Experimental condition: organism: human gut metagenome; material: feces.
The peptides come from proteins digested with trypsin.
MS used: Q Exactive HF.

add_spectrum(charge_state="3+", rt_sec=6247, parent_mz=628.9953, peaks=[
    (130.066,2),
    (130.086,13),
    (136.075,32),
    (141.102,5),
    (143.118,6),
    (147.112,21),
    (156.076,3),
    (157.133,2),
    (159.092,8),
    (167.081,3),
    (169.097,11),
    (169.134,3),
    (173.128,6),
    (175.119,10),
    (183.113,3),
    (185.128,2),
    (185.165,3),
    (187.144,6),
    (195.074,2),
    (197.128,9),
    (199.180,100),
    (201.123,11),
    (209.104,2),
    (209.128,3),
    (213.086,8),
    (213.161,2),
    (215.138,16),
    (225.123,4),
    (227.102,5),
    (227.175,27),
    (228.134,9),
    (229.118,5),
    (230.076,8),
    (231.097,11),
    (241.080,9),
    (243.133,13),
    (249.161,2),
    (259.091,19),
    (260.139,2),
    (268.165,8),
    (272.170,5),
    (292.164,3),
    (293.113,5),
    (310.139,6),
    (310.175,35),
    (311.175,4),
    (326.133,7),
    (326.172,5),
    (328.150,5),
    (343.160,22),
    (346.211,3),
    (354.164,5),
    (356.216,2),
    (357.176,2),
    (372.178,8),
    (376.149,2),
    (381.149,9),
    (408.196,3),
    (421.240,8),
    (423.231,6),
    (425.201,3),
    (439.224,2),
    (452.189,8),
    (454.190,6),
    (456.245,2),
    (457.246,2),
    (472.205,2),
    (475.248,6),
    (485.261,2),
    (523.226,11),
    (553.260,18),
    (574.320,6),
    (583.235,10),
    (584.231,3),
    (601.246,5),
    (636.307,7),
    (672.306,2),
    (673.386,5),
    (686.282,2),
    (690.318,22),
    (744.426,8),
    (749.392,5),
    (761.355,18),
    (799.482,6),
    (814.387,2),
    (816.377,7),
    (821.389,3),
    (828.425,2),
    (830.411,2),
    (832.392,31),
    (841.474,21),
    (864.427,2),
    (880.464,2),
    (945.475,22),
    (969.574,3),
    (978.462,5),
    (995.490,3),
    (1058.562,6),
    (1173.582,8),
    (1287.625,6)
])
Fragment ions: 130.086 (y1-NH3), 136.075 (immonium Y), 147.112 (y1), 157.133 (LA-CO internal), 185.128 (LA internal), 199.180 (a2), 201.123 (DL-CO internal), 209.104 (AH internal), 215.138 (IE-CO internal), 225.123 (IE-H2O internal), 227.175 (b2), 228.134 (LN internal), 229.118 (DL internal), 230.076 (ND internal), 231.097 (EE-CO internal), 241.080 (EE-H2O internal), 243.133 (IE internal), 259.091 (EE internal), 292.164 (y2-H2O), 310.175 (y2), 343.160 (LND internal), 356.216 (b3), 357.176 (ELN internal), 372.178 (y7-H2O^2), 381.149 (HGAD internal), 425.201 (y3), 456.245 (LNDL internal), 472.205 (ELND internal), 485.261 (b4), 553.260 (y5), 672.306 (y6-H2O), 690.318 (y6), 761.355 (y7), 814.387 (y8-H2O), 821.389 (y15-NH3^2), 832.392 (y8), 945.475 (y9), 1058.562 (y10), 1173.582 (y11), 1287.625 (y12)
Candidate: LIEELNDLLAAHGADYK (0.99)
Theoretical neutral mass: 1883.9629 Da
Matched intensity: 63%
Cleavages seen: 14 of 16